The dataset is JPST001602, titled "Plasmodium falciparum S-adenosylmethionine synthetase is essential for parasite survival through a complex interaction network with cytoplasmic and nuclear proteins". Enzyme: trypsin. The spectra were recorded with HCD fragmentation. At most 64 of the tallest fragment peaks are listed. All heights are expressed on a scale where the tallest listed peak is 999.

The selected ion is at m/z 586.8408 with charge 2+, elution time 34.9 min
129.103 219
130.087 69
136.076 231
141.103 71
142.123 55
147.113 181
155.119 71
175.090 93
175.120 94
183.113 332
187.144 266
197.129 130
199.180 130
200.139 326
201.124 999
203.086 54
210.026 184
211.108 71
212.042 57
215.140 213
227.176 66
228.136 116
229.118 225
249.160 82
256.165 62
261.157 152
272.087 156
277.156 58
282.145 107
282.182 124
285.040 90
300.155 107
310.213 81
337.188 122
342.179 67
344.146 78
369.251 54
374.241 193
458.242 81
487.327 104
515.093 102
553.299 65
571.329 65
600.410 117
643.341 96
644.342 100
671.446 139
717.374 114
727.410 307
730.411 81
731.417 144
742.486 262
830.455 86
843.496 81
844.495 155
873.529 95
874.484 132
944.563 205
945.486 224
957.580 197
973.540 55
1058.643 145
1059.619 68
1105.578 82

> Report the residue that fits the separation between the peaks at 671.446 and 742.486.
The match is alanine (A): gap 71.040, residue mass 71.037.

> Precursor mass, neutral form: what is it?
(m/z − 1.00728) × 2 = 1171.667 Da.

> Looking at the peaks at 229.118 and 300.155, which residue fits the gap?
Subtraction gives 71.037, which matches the residue mass of alanine (A) (71.037).

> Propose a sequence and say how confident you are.
EVAMAALILNK - very high

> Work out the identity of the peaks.
y1 147.113, y2 261.157, y3 374.241, y4 487.327, y5 600.410, y6 671.446, y7 742.486, y8 873.529, y9 944.563, b2 229.118, b3 300.155, y1-H2O 129.103, y1-NH3 130.087, b2-H2O 211.108, b3-H2O 282.145, a2 201.124, internal AAL 256.165, internal AALI 369.251

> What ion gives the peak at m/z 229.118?
The annotation at m/z 229.118 is b2, which stands for the first 2 residues (EV), charge 1+.

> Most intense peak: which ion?
Peak m/z 201.124 -> a2: the first 2 residues (EV), charge 1+, minus CO.